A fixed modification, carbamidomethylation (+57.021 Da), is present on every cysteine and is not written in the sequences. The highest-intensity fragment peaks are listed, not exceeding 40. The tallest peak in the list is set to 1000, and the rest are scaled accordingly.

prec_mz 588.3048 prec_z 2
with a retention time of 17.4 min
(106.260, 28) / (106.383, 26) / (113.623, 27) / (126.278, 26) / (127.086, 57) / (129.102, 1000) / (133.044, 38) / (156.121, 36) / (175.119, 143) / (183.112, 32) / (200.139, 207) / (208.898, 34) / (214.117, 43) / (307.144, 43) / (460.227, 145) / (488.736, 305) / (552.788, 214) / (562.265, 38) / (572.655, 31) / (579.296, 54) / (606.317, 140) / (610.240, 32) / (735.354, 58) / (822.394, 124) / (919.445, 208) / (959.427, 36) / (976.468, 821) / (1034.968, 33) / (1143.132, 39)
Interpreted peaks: y1+ +R (175.119), y5+ (606.317), y7+ +SE (822.394), y8+ +P (919.445), y8++ (460.227), y9+ +G (976.468), y9++ (488.736), y10++ +K (552.788), b2+ +AK (200.139), b2-NH3+ (183.112), prec-H2O++ (579.296)
Candidate: AKGPSESSKER [almost certain]
PTMs: none; Calculated monoisotopic mass: 1174.5942 Da; Mass error: +0.7 ppm; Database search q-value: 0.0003; Protein match: D-aminoacyl-tRNA deacylase 1 (DTD1, Q8TEA8); Protein positions: 175-185; Organism: Homo sapiens; Order not fixed by the main ion series: S5-E6, S7-E10

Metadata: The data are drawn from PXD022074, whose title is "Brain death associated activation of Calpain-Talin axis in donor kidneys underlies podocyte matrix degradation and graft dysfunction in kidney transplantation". The sample was obtained from Homo sapiens. Sample details: run type: fraction series; material: kidney cortex biopsy, pooled; fraction: gel slice 18. Digestion: trypsin. Instrument of acquisition: Q Exactive HF.